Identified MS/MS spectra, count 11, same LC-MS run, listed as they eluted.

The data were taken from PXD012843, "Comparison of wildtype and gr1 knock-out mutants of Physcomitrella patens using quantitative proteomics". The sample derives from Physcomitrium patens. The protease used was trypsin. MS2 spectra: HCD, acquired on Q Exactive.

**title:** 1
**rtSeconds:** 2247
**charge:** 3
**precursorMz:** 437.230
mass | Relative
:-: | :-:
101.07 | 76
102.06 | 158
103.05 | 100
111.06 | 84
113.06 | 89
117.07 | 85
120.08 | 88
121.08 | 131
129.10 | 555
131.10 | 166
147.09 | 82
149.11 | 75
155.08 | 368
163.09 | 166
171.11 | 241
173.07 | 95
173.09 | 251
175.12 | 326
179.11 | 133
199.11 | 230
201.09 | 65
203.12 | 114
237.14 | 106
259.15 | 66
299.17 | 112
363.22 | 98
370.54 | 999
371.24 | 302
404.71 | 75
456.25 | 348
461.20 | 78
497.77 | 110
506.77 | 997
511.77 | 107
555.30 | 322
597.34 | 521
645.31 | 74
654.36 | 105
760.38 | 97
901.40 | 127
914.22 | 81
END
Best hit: EAPTGEKPEPVR
Estimated confidence: 0.99
Calculated mass: 1308.6674 Da
Bond coverage: 7 of 11
Protein match: 40S ribosomal protein S15 (LOC112290886, A0A7I4AI39)
Protein's organism: Physcomitrium patens
Ion assignments:
370.54  y10 3+
506.77  y9 2+
597.34  y5
456.25  y8 2+
175.12  y1
555.30  y10 2+
371.24  y3
173.09  a2
171.11  internal PT-CO
199.11  internal PT
102.06  a1
299.17  y5 2+
497.77  y9-H2O 2+
363.22  y6 2+
201.09  b2

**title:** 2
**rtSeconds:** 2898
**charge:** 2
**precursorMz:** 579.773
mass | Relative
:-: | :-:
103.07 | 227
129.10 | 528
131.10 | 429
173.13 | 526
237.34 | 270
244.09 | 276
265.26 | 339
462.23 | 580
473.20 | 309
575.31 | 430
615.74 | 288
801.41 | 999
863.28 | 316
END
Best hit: ENNPELSAER
Estimated confidence: 0.90
Calculated mass: 1157.5313 Da
Bond coverage: 4 of 9
Ion assignments:
801.41  y7
462.23  y4
575.31  y5
244.09  b2

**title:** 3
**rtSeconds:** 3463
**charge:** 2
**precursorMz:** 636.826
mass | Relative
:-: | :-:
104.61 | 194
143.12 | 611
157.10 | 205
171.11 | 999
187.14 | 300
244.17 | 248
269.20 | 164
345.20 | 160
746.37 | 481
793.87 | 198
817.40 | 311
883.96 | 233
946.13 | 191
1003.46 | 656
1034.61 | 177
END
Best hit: VAVGEAGATSDAPK
Estimated confidence: 0.90
Calculated mass: 1271.6357 Da
Bond coverage: 5 of 13
Protein match: dihydrolipoyllysine-residue succinyltransferase (LOC112282336, A9T2C3)
Protein's organism: Physcomitrium patens
Ion assignments:
171.11  b2
1003.46  y11
143.12  a2
746.37  y8
817.40  y9
244.17  y2
157.10  internal VG

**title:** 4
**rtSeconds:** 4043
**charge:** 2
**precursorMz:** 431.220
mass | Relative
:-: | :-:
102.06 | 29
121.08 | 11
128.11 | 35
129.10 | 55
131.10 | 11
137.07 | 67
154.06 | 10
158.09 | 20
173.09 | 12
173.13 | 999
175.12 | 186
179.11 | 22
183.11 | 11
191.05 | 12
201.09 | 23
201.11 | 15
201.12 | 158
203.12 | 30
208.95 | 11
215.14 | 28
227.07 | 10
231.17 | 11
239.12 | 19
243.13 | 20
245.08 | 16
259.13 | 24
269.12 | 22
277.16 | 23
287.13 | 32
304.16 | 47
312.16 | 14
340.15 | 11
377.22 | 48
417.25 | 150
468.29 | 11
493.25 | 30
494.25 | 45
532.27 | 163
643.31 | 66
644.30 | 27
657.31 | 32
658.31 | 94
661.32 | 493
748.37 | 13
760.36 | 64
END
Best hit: SLEDIER
Estimated confidence: 0.98
Calculated mass: 860.4240 Da
Bond coverage: 5 of 6
Ion assignments:
173.13  a2
661.32  y5
175.12  y1
532.27  y4
201.12  b2
417.25  y3
643.31  y5-H2O
304.16  y2
287.13  y2-NH3
102.06  Imm-E
215.14  internal LE-CO
158.09  y1-NH3
243.13  internal LE
245.08  internal ED
312.16  b3-H2O
183.11  b2-H2O
227.07  internal ED-H2O

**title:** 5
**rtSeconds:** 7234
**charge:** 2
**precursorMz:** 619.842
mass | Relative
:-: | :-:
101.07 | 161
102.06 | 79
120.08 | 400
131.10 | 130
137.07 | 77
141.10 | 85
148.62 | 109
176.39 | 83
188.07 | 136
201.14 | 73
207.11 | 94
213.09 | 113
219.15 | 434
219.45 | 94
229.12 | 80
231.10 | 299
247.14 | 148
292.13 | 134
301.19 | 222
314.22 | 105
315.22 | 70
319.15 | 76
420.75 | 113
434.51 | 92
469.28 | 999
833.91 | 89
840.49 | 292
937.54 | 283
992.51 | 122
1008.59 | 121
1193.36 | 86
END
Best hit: TEAPPLEVGIGR
Estimated confidence: 0.90
Calculated mass: 1237.6667 Da
Bond coverage: 3 of 11
Protein match: Uncharacterized protein (LOC112286944, A9SL24)
Protein's organism: Physcomitrium patens
Ion assignments:
469.28  y9 2+
231.10  b2
840.49  y8
937.54  y9
1008.59  y10
213.09  b2-H2O
420.75  y8 2+
229.12  internal EV
102.06  Imm-E

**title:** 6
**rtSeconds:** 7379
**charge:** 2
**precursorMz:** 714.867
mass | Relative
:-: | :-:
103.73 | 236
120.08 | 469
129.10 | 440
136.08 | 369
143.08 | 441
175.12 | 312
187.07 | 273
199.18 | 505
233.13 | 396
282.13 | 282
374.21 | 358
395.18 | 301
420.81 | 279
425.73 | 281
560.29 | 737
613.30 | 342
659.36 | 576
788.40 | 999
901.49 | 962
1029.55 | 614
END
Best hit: AAAGEQLEVWAQR
Estimated confidence: 0.99
Calculated mass: 1427.7157 Da
Bond coverage: 8 of 12
Ion assignments:
788.40  y6
901.49  y7
560.29  y4
1029.55  y8
659.36  y5
143.08  b2
374.21  y3
175.12  y1
187.07  internal GE

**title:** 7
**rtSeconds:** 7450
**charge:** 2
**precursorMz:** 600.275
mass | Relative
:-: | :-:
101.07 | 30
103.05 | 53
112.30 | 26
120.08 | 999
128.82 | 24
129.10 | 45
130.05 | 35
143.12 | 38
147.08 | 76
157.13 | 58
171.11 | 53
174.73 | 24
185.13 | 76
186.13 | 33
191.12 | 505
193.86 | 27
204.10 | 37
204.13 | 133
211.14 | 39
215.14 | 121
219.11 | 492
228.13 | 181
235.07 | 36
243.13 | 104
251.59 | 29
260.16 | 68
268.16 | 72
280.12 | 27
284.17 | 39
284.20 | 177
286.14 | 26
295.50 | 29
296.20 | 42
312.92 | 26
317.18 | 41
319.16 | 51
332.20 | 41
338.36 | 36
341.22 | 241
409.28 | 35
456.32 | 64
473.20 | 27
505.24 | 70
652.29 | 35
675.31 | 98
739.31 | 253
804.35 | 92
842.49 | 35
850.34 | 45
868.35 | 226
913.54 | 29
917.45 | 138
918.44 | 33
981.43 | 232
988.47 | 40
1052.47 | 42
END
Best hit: FALESM[Oxidation]WDGK
Estimated confidence: 0.99
Calculated mass: 1198.5329 Da
Bond coverage: 7 of 9
Ion assignments:
120.08  Imm-F
191.12  a2
219.11  b2
739.31  y6
981.43  y8
868.35  y7
204.13  y2
215.14  internal LE-CO
243.13  internal LE
675.31  y6-CH4SO
804.35  y7-CH4SO
185.13  internal AL
505.24  y4
157.13  internal AL-CO
319.16  y3
850.34  y7-H2O
129.10  y1-H2O
1052.47  y9
332.20  b3
235.07  internal SM[Oxidation]
186.13  y2-H2O

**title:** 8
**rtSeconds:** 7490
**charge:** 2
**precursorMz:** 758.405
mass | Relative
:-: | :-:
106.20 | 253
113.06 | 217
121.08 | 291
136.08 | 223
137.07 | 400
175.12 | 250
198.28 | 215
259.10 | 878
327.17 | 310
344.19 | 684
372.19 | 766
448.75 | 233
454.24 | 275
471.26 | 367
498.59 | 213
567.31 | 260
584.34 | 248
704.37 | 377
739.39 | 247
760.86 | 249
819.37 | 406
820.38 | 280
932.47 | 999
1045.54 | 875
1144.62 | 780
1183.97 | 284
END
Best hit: GSNIVIIDSNGDIAK
Estimated confidence: 0.90
Calculated mass: 1514.7940 Da
Bond coverage: 6 of 14
Protein match: Rhodanese domain-containing protein (LOC112279044, A0A2K1L285)
Protein's organism: Physcomitrium patens
Ion assignments:
932.47  y9
259.10  b3
1045.54  y10
1144.62  y11
372.19  b4
344.19  a4
819.37  y8
704.37  y7
471.26  b5
454.24  b5-NH3
567.31  b6-NH3
584.34  b6

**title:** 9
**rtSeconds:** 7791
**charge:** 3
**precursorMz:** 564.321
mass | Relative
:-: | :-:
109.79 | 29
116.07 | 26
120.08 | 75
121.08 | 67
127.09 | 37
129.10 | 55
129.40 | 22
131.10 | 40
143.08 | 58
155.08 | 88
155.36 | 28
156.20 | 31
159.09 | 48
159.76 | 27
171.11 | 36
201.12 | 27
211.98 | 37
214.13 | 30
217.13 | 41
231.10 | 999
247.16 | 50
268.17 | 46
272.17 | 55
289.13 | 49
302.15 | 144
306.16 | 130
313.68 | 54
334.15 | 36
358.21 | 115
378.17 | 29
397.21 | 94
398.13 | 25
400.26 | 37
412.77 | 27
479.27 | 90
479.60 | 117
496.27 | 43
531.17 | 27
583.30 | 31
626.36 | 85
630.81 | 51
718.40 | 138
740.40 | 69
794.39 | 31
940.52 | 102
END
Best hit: AAIPGLEVSINPEKPR
Estimated confidence: 0.90
Calculated mass: 1689.9414 Da
Bond coverage: 7 of 15
Protein match: Selenoprotein H (LOC112283891, A0A2K1KHF0)
Protein's organism: Physcomitrium patens
Ion assignments:
718.40  y13 2+
479.60  y13 3+ iso1
940.52  y8
479.27  y13 3+
626.36  y5
740.40  y6
143.08  b2
272.17  y2
313.68  y5 2+
400.26  y3

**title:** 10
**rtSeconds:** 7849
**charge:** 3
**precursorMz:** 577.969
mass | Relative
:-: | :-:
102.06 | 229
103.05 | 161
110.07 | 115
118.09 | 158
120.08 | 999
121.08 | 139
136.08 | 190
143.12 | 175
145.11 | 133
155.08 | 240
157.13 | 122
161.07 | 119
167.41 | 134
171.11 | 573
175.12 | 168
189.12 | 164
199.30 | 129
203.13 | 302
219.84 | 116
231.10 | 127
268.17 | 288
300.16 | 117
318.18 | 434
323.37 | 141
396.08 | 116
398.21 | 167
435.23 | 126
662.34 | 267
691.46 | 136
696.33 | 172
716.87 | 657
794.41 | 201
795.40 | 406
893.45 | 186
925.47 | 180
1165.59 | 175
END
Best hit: IGEPGIFNELETEKR
Estimated confidence: 0.90
Calculated mass: 1730.8839 Da
Bond coverage: 5 of 14
Protein match: 4-alpha-glucanotransferase (LOC112273235, A0A2K1IVN2)
Protein's organism: Physcomitrium patens
Ion assignments:
120.08  Imm-F
716.87  y12 2+
171.11  b2
318.18  internal GIF
268.17  internal PGI
662.34  y5
102.06  Imm-E
143.12  a2
1165.59  y9
175.12  y1
300.16  b3

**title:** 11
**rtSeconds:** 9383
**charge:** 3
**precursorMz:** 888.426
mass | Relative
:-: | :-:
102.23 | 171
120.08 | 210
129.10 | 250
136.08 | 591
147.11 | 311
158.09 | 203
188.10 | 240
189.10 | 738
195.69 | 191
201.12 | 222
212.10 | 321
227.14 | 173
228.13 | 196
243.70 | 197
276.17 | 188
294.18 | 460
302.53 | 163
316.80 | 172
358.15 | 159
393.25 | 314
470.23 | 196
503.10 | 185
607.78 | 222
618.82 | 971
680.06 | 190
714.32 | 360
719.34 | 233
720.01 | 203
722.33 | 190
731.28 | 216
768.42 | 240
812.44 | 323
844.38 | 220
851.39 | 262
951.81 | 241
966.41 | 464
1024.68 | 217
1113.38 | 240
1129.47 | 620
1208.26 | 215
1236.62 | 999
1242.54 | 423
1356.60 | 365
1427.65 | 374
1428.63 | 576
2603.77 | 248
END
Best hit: VEELNHEDYLNAPNEQFDIVFK
Estimated confidence: 0.99
Calculated mass: 2662.2551 Da
Bond coverage: 11 of 21
Protein match: Plastocyanin (LOC112295042, A9RDX6)
Protein's organism: Physcomitrium patens
Ion assignments:
1236.62  y10
618.82  y10 2+
1129.47  b9
136.08  Imm-Y
966.41  b8
294.18  y2
1242.54  b10
1427.65  b12
1356.60  b11
714.32  b12 2+
212.10  internal PN
393.25  y3
147.11  y1
851.39  b7
129.10  y1-H2O
768.42  y6
201.12  a2
120.08  Imm-F
228.13  internal LN
276.17  y2-H2O
358.15  b3